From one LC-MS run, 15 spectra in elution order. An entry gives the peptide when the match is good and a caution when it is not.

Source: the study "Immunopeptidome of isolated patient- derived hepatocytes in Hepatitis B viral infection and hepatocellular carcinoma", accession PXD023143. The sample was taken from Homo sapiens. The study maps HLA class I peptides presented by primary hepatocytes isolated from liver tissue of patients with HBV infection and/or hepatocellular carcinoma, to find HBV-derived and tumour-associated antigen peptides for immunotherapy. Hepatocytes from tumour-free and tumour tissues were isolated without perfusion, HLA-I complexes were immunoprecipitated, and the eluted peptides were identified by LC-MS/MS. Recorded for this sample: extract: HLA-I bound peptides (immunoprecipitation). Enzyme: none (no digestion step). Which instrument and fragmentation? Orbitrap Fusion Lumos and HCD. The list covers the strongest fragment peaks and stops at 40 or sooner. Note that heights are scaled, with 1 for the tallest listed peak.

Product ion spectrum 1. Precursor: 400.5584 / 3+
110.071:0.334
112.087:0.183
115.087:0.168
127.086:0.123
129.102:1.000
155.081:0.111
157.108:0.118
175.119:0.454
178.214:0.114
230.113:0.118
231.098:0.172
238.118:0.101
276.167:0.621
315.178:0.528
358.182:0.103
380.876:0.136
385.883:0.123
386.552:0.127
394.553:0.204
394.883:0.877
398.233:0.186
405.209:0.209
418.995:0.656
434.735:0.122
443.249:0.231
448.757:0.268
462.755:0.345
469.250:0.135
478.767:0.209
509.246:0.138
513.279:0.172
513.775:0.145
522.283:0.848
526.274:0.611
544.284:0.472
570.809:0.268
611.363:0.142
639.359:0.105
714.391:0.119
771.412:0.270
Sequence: RSAPGGIRETR
Match probability: 99%
Modifications: none
Elemental formula: C48H86N20O16
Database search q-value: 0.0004
Annotated peaks: 112.087 = imm. R-NH3 | 127.086 = internal PG-CO | 155.081 = internal PG | 157.108 = y1-H2O | 175.119 = y1 | 231.098 = internal ET | 276.167 = y2 | 315.178 = b3 | 394.553 = parent-H2O^3 | 394.883 = parent-NH3^3 | 398.233 = b8^2 | 405.209 = y3 | 434.735 = y8-NH3^2 | 443.249 = y8^2 | 462.755 = b9^2 | 469.250 = b5 | 478.767 = y9^2 | 509.246 = b6-NH3 | 513.279 = b10^2 | 513.775 = y10-NH3^2 | 522.283 = y10^2 | 526.274 = b6 | 544.284 = y4-NH3 | 611.363 = a7 | 639.359 = b7 | 714.391 = y6-NH3 | 771.412 = y7-NH3

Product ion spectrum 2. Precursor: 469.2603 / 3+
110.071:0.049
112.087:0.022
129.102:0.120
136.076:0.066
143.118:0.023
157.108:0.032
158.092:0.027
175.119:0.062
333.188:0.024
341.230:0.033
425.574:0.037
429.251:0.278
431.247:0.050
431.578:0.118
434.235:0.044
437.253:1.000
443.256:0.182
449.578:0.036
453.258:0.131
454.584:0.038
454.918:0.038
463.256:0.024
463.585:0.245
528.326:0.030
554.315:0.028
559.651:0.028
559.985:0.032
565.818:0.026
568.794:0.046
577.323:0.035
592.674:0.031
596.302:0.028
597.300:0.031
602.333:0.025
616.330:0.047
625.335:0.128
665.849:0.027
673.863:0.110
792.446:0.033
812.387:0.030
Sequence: RLAPRSQYTTGR
Match probability: 99%
Modifications: none
Elemental formula: C59H100N22O18
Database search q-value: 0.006
Annotated peaks: 112.087 = imm. R-NH3 | 136.076 = imm. Y | 157.108 = y1-H2O | 158.092 = y1-NH3 | 175.119 = y1 | 333.188 = y3 | 341.230 = b3 | 434.235 = y4 | 463.256 = parent-H2O^3 | 463.585 = parent-NH3^3 | 568.794 = y10^2 | 597.300 = y5 | 616.330 = b11^2 | 625.335 = y11^2 | 792.446 = b7-NH3 | 812.387 = y7

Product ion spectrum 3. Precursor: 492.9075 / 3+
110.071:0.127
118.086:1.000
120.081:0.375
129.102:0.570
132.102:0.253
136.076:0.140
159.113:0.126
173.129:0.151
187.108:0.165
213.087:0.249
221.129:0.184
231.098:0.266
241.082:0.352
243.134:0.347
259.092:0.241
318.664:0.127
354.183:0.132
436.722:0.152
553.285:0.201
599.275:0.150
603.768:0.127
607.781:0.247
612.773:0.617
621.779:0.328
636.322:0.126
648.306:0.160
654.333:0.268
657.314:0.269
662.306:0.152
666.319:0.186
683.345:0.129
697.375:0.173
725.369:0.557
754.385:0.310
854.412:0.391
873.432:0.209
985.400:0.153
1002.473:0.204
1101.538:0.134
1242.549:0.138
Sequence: EEEDKKEDVGTVV
Match probability: 60%
Annotated peaks: 118.086 = y1 | 231.098 = a2 | 241.082 = b2-H2O | 259.092 = b2 | 621.779 = b11-H2O^2 | 985.400 = b8-H2O | 1242.549 = b11-H2O

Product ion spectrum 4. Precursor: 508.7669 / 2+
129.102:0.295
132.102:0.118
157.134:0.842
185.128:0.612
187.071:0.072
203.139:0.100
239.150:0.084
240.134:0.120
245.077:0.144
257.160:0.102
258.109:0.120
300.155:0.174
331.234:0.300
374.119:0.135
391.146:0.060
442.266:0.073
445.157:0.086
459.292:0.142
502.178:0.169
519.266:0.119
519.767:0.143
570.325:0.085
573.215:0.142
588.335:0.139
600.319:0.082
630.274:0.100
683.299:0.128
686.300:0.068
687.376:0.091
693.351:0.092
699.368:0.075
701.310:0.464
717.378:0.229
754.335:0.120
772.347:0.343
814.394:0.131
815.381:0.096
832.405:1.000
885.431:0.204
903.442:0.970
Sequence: IADEEQKAL
Match probability: 99%
Modifications: none
Elemental formula: C43H73N11O17
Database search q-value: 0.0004
Annotated peaks: 132.102 = y1 | 157.134 = a2 | 185.128 = b2 | 187.071 = internal AD | 203.139 = y2 | 245.077 = internal DE | 257.160 = internal QK | 258.109 = internal EQ | 300.155 = b3 | 331.234 = y3 | 374.119 = internal DEE | 442.266 = y4-NH3 | 445.157 = internal ADEE | 459.292 = y4 | 502.178 = internal DEEQ | 570.325 = y5-H2O | 588.335 = y5 | 686.300 = b6 | 699.368 = y6-H2O | 717.378 = y6 | 814.394 = b7 | 815.381 = y7-NH3 | 832.405 = y7 | 885.431 = b8 | 903.442 = y8

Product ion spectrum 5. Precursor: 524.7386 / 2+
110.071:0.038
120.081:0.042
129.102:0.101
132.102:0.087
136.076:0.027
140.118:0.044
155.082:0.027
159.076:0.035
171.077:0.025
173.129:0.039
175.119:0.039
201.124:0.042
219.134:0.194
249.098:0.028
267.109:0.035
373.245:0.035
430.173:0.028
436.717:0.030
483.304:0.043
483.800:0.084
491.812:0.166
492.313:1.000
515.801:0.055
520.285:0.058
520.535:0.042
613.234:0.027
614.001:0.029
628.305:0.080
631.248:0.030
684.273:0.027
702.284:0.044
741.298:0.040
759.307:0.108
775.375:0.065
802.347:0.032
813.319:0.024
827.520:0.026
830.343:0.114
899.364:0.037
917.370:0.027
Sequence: EHYSNAGASL
Match probability: 99%
Modifications: none
Elemental formula: C44H65N13O17
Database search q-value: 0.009
Annotated peaks: 110.071 = imm. H | 132.102 = y1 | 136.076 = imm. Y | 201.124 = y2-H2O | 219.134 = y2 | 249.098 = b2-H2O | 267.109 = b2 | 430.173 = b3 | 613.234 = b5-H2O | 631.248 = b5 | 684.273 = b6-H2O | 702.284 = b6 | 741.298 = b7-H2O | 759.307 = b7 | 802.347 = a8 | 813.319 = b8-NH3 | 830.343 = b8 | 899.364 = b9-H2O | 917.370 = b9

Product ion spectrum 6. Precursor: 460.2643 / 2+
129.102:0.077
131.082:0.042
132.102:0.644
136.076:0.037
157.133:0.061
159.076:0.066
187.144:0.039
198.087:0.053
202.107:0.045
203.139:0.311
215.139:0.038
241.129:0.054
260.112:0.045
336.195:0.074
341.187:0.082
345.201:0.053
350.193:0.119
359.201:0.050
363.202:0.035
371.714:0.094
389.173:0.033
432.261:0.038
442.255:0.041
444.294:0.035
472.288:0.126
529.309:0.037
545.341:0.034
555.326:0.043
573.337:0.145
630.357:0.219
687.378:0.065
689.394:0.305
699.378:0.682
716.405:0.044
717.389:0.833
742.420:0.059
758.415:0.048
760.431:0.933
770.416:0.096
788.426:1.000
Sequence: TRTLTGSAL
Match probability: 99%
Modifications: none
Elemental formula: C38H70N12O14
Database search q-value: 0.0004
Annotated peaks: 131.082 = internal TG-CO | 132.102 = y1 | 159.076 = internal TG | 187.144 = internal TL-CO | 203.139 = y2 | 215.139 = internal TL | 241.129 = b2-NH3 | 350.193 = b7-H2O^2 | 359.201 = b3 | 444.294 = a4 | 472.288 = b4 | 545.341 = a5 | 555.326 = b5-H2O | 573.337 = b5 | 630.357 = b6 | 689.394 = a7 | 699.378 = b7-H2O | 717.389 = b7 | 760.431 = a8 | 770.416 = b8-H2O | 788.426 = b8

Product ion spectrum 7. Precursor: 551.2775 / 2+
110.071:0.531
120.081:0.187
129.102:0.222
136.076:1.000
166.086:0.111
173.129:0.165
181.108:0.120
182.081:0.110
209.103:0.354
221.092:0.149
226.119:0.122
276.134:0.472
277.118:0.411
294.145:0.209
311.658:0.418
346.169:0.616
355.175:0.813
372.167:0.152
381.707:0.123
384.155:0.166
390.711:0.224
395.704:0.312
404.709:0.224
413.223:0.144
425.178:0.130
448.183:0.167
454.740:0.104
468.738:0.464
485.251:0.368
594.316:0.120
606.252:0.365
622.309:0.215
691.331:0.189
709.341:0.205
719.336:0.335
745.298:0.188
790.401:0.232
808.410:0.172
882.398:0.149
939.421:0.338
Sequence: HAYIHSVQF
Match probability: 99%
Modifications: none
Elemental formula: C52H72N14O13
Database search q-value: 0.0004
Annotated peaks: 110.071 = imm. H | 120.081 = imm. F | 136.076 = imm. Y | 166.086 = y1 | 181.108 = a2 | 209.103 = b2 | 276.134 = y2-H2O | 277.118 = y2-NH3 | 294.145 = y2 | 311.658 = b5^2 | 346.169 = b6-H2O^2 | 355.175 = b6^2 | 372.167 = b3 | 395.704 = b7-H2O^2 | 404.709 = b7^2 | 468.738 = b8^2 | 485.251 = b4 | 594.316 = a5 | 622.309 = b5 | 691.331 = b6-H2O | 709.341 = b6 | 790.401 = b7-H2O | 808.410 = b7
Further peaks fit a co-eluting peptide: YGYIGTHEY, charge 2, m/z 551.75; its peaks: 182.081 = y1 | 221.092 = b2 | 384.155 = b3 | 448.183 = y3 | 606.252 = y5 | 719.336 = y6 | 882.398 = y7 | 939.421 = y8

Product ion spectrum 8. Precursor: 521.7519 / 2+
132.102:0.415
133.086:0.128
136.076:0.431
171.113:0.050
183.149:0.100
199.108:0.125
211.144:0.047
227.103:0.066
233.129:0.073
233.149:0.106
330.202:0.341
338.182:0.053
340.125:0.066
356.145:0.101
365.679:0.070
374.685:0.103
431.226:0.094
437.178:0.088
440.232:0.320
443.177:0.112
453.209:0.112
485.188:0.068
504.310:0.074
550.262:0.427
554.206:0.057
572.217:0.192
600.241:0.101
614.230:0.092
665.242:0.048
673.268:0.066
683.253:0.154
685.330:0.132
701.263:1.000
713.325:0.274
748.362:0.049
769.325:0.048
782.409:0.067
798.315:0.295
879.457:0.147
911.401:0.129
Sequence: SPEEEEPIL
Match probability: 99%
Modifications: none
Elemental formula: C45H71N9O19
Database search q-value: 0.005
Annotated peaks: 132.102 = y1 | 356.145 = internal PEE | 443.177 = b4 | 485.188 = internal PEEE | 554.206 = b5-H2O | 572.217 = b5 | 614.230 = internal PEEEE | 673.268 = a6 | 683.253 = b6-H2O | 701.263 = b6 | 798.315 = b7 | 911.401 = b8
Further peaks fit a co-eluting peptide: YPDSHLPTL, charge 2, m/z 521.76; its peaks: 233.149 = y2 | 330.202 = y3 | 600.241 = b5 | 713.325 = b6 | 782.409 = y7 | 879.457 = y8

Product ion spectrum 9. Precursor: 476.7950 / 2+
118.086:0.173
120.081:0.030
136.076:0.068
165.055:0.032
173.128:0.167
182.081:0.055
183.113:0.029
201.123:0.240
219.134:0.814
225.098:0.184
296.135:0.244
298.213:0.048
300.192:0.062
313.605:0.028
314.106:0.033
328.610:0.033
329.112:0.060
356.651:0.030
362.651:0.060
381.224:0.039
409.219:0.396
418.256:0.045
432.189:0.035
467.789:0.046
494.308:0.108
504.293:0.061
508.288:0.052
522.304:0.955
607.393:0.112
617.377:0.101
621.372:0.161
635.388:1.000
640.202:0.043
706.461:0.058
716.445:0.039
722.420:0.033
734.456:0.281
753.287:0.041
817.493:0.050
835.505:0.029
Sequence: SHALLIVTV
Match probability: 99%
Modifications: none
Elemental formula: C44H77N11O12
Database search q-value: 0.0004
Annotated peaks: 118.086 = y1 | 201.123 = y2-H2O | 219.134 = y2 | 225.098 = b2 | 296.135 = b3 | 298.213 = internal ALL | 300.192 = y3-H2O | 381.224 = a4 | 409.219 = b4 | 418.256 = b8^2 | 467.789 = parent-H2O^2 | 494.308 = a5 | 504.293 = b5-H2O | 522.304 = b5 | 607.393 = a6 | 617.377 = b6-H2O | 635.388 = b6 | 706.461 = a7 | 716.445 = b7-H2O | 734.456 = b7 | 817.493 = b8-H2O | 835.505 = b8

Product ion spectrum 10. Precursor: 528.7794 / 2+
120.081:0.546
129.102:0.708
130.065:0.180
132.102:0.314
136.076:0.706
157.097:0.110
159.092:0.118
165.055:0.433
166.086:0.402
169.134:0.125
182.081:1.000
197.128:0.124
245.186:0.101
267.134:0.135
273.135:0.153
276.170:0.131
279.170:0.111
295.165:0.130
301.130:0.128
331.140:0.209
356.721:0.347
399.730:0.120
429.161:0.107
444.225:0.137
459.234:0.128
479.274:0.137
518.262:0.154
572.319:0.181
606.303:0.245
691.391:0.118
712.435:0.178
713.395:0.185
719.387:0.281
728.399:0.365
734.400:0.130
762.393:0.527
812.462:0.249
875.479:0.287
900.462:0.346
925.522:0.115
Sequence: GVFKSGWLY
Match probability: 90%
Modifications: none
Elemental formula: C53H73N11O12
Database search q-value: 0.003
Annotated peaks: 120.081 = imm. F | 129.102 = a2 | 136.076 = imm. Y | 157.097 = b2 | 159.092 = imm. W | 182.081 = y1 | 276.170 = a3 | 295.165 = y2 | 331.140 = internal SGW | 444.225 = internal SGWL | 459.234 = internal KSGW | 734.400 = a7 | 762.393 = b7 | 875.479 = b8 | 900.462 = y7

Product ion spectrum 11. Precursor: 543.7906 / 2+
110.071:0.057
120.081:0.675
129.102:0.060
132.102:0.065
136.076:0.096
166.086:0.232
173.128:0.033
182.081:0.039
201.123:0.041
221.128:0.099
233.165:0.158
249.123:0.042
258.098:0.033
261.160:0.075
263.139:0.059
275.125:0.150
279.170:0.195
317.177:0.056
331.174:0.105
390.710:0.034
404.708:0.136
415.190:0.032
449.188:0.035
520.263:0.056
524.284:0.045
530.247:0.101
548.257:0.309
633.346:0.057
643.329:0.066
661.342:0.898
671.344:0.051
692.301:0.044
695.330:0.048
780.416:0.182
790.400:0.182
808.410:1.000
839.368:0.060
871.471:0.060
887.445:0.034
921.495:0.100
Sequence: HHSSVIFIF
Match probability: 99%
Modifications: none
Elemental formula: C53H75N13O12
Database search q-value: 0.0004
Annotated peaks: 110.071 = imm. H | 120.081 = imm. F | 166.086 = y1 | 261.160 = y2-H2O | 275.125 = b2 | 279.170 = y2 | 331.174 = b6^2 | 404.708 = b7^2 | 449.188 = b4 | 520.263 = a5 | 530.247 = b5-H2O | 548.257 = b5 | 633.346 = a6 | 643.329 = b6-H2O | 661.342 = b6 | 780.416 = a7 | 790.400 = b7-H2O | 808.410 = b7 | 921.495 = b8

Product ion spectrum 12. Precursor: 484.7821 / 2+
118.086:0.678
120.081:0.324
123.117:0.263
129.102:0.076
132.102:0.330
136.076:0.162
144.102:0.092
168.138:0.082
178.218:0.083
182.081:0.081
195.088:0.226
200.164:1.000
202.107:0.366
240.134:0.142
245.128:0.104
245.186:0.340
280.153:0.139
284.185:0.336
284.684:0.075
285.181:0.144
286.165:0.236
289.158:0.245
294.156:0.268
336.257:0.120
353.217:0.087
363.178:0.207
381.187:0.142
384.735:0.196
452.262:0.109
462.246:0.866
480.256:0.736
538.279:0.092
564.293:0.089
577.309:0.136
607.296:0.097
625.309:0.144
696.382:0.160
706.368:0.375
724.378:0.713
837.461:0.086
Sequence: GHVSVPFLL
Match probability: 99%
Modifications: none
Elemental formula: C47H73N11O11
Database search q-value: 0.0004
Annotated peaks: 120.081 = imm. F | 132.102 = y1 | 195.088 = b2 | 245.128 = internal PF | 245.186 = y2 | 280.153 = b6-H2O^2 | 289.158 = b6^2 | 294.156 = b3 | 363.178 = b4-H2O | 381.187 = b4 | 452.262 = a5 | 462.246 = b5-H2O | 480.256 = b5 | 577.309 = b6 | 696.382 = a7 | 706.368 = b7-H2O | 724.378 = b7 | 837.461 = b8

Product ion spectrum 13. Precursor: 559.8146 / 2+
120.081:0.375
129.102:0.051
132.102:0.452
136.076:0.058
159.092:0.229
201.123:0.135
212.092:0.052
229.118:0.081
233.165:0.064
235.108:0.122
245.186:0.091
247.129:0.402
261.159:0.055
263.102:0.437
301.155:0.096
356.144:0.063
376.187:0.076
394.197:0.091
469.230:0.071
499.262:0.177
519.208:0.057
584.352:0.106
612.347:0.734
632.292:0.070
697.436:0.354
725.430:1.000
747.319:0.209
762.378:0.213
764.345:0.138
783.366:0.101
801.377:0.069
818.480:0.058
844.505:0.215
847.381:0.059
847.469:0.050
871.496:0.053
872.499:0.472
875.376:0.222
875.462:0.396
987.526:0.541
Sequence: ERNVLIFDL
Match probability: 98%
Modifications: none
Elemental formula: C51H83N13O15
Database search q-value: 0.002
Annotated peaks: 120.081 = imm. F | 132.102 = y1 | 229.118 = y2-H2O | 233.165 = internal IF-CO | 235.108 = internal FD-CO | 247.129 = y2 | 261.159 = internal IF | 263.102 = internal FD | 376.187 = y3-H2O | 394.197 = y3 | 499.262 = b4 | 584.352 = a5 | 612.347 = b5 | 697.436 = a6 | 725.430 = b6 | 844.505 = a7 | 872.499 = b7 | 987.526 = b8

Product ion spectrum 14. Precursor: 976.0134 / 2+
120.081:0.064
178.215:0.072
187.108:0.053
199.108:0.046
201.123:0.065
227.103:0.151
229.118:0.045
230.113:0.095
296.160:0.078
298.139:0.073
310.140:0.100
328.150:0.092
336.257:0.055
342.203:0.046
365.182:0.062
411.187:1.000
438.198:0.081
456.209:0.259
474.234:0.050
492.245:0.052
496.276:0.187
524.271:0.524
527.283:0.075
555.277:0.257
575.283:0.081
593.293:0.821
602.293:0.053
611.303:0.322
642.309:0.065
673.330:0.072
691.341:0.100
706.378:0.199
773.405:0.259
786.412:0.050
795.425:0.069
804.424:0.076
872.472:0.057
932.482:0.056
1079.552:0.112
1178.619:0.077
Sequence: TATFAQALQFVPETQVSL
Match probability: 90%
Modifications: none
Elemental formula: C89H139N21O28
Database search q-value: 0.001
Annotated peaks: 120.081 = imm. F | 201.123 = y2-H2O | 474.234 = b5-H2O | 492.245 = b5 | 602.293 = b6-H2O | 673.330 = b7-H2O | 691.341 = b7 | 773.405 = y7 | 786.412 = b8-H2O | 804.424 = b8 | 872.472 = y8 | 932.482 = b9 | 1079.552 = b10 | 1178.619 = b11

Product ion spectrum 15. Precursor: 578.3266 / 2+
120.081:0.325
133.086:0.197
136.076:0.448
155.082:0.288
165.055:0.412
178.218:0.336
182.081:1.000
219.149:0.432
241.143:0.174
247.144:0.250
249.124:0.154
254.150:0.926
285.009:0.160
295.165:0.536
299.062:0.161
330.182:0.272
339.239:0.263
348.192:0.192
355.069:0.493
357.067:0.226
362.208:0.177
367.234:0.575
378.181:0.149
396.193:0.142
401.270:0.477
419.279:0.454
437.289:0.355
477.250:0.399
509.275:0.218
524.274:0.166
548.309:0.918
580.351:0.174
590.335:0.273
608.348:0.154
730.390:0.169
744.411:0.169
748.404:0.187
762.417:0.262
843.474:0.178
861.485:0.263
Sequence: VFTFIPGVLY
Match probability: 99%
Modifications: none
Elemental formula: C60H86N10O13
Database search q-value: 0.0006
Annotated peaks: 120.081 = imm. F | 136.076 = imm. Y | 155.082 = internal PG | 182.081 = y1 | 219.149 = a2 | 247.144 = b2 | 249.124 = internal FT | 254.150 = internal PGV | 295.165 = y2 | 330.182 = b3-H2O | 348.192 = b3 | 362.208 = internal TFI | 367.234 = internal IPGV | 378.181 = internal FTF-H2O | 396.193 = internal FTF | 477.250 = b4-H2O | 509.275 = internal FTFI | 548.309 = y5 | 580.351 = a5 | 590.335 = b5-H2O | 608.348 = b5 | 744.411 = b7-H2O | 762.417 = b7 | 843.474 = b8-H2O | 861.485 = b8